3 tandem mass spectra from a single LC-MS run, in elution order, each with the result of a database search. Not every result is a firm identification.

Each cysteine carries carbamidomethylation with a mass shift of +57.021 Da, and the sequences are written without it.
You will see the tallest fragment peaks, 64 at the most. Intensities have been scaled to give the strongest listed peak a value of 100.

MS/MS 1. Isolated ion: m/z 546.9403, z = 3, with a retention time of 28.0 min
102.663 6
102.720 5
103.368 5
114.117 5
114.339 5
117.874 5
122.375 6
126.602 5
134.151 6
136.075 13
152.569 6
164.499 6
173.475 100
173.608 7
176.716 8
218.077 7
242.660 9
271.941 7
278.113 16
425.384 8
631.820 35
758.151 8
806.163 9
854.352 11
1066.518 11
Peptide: YNVPVVLHSDHCAK
Confidence in the match: 85%
Other candidates: none
Protein: Fructose-bisphosphate aldolase (SJAG_03373, B6K424)
Peptide ends: one end was not made by the enzyme
Peak labels:
854.35 y7
1066.52 y9
631.82 y11^2+
278.11 b2
136.08 Y immonium

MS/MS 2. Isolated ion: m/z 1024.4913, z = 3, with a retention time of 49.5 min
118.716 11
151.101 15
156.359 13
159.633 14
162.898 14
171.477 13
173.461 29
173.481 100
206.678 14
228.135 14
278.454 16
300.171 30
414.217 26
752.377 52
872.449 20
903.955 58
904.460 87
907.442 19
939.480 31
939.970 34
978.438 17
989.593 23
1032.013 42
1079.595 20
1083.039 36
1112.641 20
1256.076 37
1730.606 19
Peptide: IWNFDGSSTGQAPGENSDTLLKPVAM[Oxidation]YR via the M+1 peak
Confidence in the match: 60%
Other candidates: none
Peak labels:
752.38 y6
903.96 y16^2+
939.48 y17^2+
1032.01 y19^2+
300.17 b2
414.22 b3
904.46 y16^2+ 13C

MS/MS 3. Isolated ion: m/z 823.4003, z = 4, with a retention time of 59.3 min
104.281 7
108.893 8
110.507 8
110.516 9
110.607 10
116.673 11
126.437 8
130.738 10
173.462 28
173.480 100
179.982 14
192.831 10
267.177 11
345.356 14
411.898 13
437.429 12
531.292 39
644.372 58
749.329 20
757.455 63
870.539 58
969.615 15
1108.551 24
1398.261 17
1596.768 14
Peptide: FLNDCVGPEVEQTCQAATNGEVILLENLR via the M+1 peak
Confidence in the match: 35%
Other candidates: FLNDCVGPEVEQTCQAATN[Deamidated]GEVILLENLR (prob. 20%)
Peak labels for the first candidate:
531.29 y4
644.37 y5
757.46 y6
870.54 y7
969.62 y8
749.33 b6

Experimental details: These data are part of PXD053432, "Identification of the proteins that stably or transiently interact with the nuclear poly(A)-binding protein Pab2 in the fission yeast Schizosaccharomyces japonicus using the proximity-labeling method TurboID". Taxon: Schizosaccharomyces japonicus. Recorded for this sample: material: vegetative cells; genotype: parental strain (untagged); treatment: no bait (parental control); extract: streptavidin enrichment of biotinylated proteins. enzyme=trypsin. Instrument used: Orbitrap Fusion. Fragmentation used: HCD.